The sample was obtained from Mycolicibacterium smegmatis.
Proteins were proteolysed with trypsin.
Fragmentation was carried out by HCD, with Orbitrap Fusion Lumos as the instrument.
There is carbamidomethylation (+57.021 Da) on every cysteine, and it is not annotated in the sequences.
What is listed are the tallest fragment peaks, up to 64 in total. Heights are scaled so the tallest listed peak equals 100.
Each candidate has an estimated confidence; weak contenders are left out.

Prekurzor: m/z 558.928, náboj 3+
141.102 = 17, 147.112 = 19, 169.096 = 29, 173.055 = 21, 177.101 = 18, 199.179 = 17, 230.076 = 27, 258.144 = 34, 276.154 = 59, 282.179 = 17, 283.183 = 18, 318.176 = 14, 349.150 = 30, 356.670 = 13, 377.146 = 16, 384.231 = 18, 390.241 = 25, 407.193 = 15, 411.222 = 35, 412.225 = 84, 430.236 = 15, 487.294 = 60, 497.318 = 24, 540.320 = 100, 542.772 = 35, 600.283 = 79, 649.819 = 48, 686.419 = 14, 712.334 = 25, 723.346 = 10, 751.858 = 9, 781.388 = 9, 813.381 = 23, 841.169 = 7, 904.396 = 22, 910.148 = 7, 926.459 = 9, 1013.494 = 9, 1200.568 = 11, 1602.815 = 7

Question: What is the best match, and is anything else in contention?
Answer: N(deam)GGFVDASLTHGAENGK
Confidence: almost certain

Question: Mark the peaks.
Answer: 147.112 = y1, 318.176 = y3, 712.334 = y7, 356.670 = y7^2, 813.381 = y8, 407.193 = y8^2, 926.459 = y9, 1013.494 = y10, 542.772 = y11^2, 600.283 = y12^2, 649.819 = y13^2, 723.346 = y14^2, 751.858 = y15^2, 173.055 = b2, 230.076 = b3, 377.146 = b4, 349.150 = a4

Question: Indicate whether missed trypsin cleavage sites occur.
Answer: Missed sites: 0.